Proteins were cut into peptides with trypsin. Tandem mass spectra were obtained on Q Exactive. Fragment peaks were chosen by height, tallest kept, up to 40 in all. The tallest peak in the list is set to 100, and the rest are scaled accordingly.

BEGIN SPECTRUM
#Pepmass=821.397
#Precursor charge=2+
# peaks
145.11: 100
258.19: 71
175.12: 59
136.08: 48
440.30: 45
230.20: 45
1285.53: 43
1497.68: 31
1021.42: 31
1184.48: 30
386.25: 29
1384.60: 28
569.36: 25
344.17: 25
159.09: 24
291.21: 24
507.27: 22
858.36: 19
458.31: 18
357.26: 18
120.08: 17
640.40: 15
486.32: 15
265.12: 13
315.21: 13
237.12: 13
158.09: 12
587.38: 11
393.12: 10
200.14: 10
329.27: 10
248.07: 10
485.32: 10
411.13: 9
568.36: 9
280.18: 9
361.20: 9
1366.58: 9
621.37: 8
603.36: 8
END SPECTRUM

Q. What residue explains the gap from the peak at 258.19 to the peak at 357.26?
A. The match is valine (V): gap 99.07, residue mass 99.07.

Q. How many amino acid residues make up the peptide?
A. Residues: 11.

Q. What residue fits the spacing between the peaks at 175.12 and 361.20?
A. Observed difference: 186.08. Matching residue: tryptophan (W). Residue mass: 186.08.

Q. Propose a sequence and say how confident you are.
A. [+144.1021]-LVTYYSC[+57.0215]SYWR
Match confidence: 99%
Could also be: none found

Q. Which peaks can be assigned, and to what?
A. imm. Y at 136.08 | tag ion at 145.11 | y1-NH3 at 158.09 | imm. W at 159.09 | y1 at 175.12 | a1 at 230.20 | TY-CO internal at 237.12 | SC[+57.0215] internal at 248.07 | b1 at 258.19 | TY internal at 265.12 | a2 at 329.27 | y2-NH3 at 344.17 | b2 at 357.26 | y2 at 361.20 | YSC[+57.0215]-H2O internal at 393.12 | YSC[+57.0215] internal at 411.13 | b3-H2O at 440.30 | b3 at 458.31 | b4-H2O at 603.36 | b4 at 621.37 | y6 at 858.36 | y7 at 1021.42 | y8 at 1184.48 | y9 at 1285.53 | y10-H2O at 1366.58 | y10 at 1384.60

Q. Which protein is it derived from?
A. TBC1 domain family member 8B (Tbc1d8b, A3KGB4), residues 159 to 169.